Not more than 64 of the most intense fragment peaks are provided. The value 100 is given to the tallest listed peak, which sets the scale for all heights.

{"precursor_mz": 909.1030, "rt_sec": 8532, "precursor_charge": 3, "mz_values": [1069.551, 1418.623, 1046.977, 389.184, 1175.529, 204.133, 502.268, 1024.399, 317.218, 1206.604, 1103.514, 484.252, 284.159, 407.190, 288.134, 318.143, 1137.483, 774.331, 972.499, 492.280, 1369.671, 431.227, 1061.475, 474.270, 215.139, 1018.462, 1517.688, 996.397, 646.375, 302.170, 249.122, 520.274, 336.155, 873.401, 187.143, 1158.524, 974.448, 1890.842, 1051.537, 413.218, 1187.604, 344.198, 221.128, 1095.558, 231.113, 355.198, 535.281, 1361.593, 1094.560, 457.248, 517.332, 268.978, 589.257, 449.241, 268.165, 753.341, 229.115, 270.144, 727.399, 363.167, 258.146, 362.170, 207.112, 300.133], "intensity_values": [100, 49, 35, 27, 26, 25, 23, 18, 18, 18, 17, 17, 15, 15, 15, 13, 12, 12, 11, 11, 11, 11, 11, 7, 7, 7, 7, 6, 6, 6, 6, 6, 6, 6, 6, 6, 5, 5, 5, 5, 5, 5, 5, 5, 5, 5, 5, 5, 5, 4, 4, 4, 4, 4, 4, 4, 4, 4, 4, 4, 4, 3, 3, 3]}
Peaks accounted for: y2 +GK at 204.133, y3 +L at 317.218, y5 +SL at 517.332, y6 +E at 646.375, y9 +PND at 972.499, y10 +P at 1069.551, y10++ at 535.281, y11 +H at 1206.604, y12 +Y at 1369.671, y18++ at 1018.462, y19++ +G at 1046.977, y20++ +I at 1103.514, b4 at 407.190, b5 +L at 520.274, y10-H2O at 1051.537, b3-H2O at 288.134, b4-H2O at 389.184, b5-H2O at 502.268, b18-NH3++ at 974.448, a5 at 492.280, internal-TL-CO at 187.143, internal-TL at 215.139, internal-FT-CO at 221.128, internal-FT-H2O at 231.113, internal-FT at 249.122, internal-IGS at 258.146, internal-SFT-H2O at 318.143, internal-SFT at 336.155, internal-SFTL at 449.241
Possible sequences:
  ASFTLIGSSSFEEYHPPNDESLLGK 99%
Precursor error: -1.7 ppm
Matched intensity: 59%
Bonds covered: 12 of 24
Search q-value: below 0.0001
Protein's organism: Saccharomyces cerevisiae

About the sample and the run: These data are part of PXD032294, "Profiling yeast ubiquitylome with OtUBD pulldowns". The sample under study is from Saccharomyces cerevisiae. Sample details: material: whole cell lysate, affinity pulldown eluate; medium: YPD; time: mid-exponential phase. Protein digestion was performed with trypsin. Data were collected on Q Exactive.